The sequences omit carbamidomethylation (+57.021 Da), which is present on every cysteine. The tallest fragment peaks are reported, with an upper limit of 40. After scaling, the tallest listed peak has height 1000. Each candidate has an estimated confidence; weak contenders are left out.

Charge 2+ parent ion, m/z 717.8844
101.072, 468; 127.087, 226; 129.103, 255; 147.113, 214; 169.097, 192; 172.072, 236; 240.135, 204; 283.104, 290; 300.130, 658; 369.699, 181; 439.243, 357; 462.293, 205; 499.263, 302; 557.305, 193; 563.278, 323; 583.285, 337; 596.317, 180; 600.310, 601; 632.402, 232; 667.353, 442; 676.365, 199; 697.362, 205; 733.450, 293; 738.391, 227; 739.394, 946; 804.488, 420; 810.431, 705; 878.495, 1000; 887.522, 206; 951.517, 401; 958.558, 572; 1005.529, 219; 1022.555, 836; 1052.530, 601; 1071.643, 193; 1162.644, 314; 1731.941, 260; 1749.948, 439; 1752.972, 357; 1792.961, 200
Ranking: {"GNQLAM(+15.99)ATGLTTLK": "99%"}
Modifications: oxidation on M6 | Chemical formula: C60H107N17O21S | Precursor error: -0.4 ppm | Backbone bonds with an ion: 9 of 13 | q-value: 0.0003 | Stretches of unproven order: G1-N2, G9-L10, T11-L13
Annotated peaks:
101.072 Q immonium
129.103 y1-H2O
147.113 y1
172.072 b2
283.104 b3-NH3
300.130 b3
462.293 y4
632.402 y6
733.450 y7
804.488 y8
887.522 y9-CH4SO
951.517 y9
958.558 y10-CH4SO
1005.529 y10-NH3
1022.555 y10
1071.643 y11-CH4SO

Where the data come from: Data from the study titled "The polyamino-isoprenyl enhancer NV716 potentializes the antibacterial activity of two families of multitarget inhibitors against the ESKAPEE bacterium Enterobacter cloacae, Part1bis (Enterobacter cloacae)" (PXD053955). The sample originates from Enterobacter cloacae. Conditions of this sample: strain: ATCC 23355; material: cell lysate; extract: streptavidin enrichment of click-labelled proteins. Proteins were digested with trypsin. Data were collected on Q Exactive Plus. Processing: isotope clusters collapsed and converted to charge 1; other peaks left as measured.